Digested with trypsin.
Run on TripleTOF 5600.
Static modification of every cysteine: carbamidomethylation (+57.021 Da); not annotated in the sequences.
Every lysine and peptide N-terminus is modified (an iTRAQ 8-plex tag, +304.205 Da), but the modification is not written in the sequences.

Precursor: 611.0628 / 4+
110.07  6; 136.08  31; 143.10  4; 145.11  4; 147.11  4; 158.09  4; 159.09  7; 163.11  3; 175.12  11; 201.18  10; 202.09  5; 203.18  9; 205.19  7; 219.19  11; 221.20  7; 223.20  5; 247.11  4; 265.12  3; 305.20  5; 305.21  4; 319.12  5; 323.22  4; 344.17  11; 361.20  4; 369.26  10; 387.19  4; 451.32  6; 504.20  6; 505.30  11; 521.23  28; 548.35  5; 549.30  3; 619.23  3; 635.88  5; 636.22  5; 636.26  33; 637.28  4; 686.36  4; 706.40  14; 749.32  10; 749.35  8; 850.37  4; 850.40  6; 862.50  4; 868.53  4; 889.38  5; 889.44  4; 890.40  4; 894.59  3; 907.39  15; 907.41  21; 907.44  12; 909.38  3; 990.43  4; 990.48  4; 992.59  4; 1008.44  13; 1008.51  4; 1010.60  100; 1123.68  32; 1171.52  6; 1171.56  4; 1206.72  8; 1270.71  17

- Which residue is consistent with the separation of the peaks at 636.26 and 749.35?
  Spacing 113.09 -> leucine or isoleucine (L/I), residue mass 113.08.

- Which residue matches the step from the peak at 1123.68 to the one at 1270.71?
  The observed gap, 147.03, agrees with the residue mass of methionine (M) with oxidation, 147.04.

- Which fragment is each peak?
  175.12	y1
361.20	y2
521.23	y3
636.26	y4
749.35	y5
850.40	y6
907.41	y7
1008.44	y8
1171.52	y9
369.26	b1++
1010.60	b4
1123.68	b5
1270.71	b6
635.88	b6++
344.17	y2-NH3
504.20	y3-NH3
619.23	y4-NH3
990.43	y8-H2O
992.59	b4-H2O
1206.72	b6-CH4SO
247.11	int(YT-H2O)
265.12	int(YT)
136.08	immonium Y
159.09	immonium W

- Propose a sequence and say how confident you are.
  KGTDIM[Oxidation]YTGTLDCWR (confidence 99%)

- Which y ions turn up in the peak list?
  y1, y2, y3, y4, y5, y6, y7, y8 and y9.

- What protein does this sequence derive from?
  ADP/ATP translocase (SLC25A4, A0ABI7VVA2), residues 282 to 296.

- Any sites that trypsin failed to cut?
  Yes, 1: after K1.